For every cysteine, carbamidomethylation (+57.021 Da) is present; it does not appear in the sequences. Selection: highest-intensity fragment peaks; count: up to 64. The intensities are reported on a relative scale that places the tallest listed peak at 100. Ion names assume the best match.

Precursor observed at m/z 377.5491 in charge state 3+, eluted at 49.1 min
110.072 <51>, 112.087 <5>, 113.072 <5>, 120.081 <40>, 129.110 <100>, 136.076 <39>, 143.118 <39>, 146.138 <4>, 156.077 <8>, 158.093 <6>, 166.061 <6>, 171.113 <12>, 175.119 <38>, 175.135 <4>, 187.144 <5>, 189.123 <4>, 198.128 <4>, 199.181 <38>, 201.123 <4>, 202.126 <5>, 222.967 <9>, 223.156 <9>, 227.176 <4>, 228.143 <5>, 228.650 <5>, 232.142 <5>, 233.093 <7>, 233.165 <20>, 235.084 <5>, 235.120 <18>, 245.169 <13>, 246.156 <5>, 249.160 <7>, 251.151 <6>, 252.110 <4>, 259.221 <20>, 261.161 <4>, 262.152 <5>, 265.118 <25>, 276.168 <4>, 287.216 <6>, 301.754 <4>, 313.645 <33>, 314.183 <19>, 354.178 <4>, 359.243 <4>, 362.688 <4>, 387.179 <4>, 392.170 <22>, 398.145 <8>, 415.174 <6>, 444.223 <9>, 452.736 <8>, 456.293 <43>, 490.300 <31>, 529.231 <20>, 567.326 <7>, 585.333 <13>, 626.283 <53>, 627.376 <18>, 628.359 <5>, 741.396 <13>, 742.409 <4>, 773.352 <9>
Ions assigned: 175.119 -> y1 +R; 276.168 -> y2 +T; 490.300 -> y4 +IT; 314.183 -> y5++ +H; 741.396 -> y6 +N; 452.736 -> y7++ +Y; 227.176 -> b2 +LI; 158.093 -> y1-NH3; 362.688 -> y6-NH3++; 444.223 -> y7-NH3++; 199.181 -> a2; 415.174 -> internal-YNH; 110.072 -> immonium H; 112.087 -> immonium R-NH3; 136.076 -> immonium Y
Candidate sequences:
1. LIYNHITTR 0.99
Modified residues: none; Formula: C51H83N15O14; Share of listed intensity explained: 29%; Bonds covered: 6 of 8; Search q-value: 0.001; Measured neutral mass: 1129.625 Da; Residues whose order the peaks leave open: I6-T7

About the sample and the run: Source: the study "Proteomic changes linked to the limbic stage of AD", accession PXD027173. Species sampled: Homo sapiens. Sample details: material: brain tissue, entorhinal cortex; clinical group: Alzheimer's disease (Braak stage III-IV); extract: NAS-d3 chemical acetylation, unenriched peptides (global proteome and acetylome). Digested with trypsin. Which instrument and fragmentation? Q Exactive HF and HCD.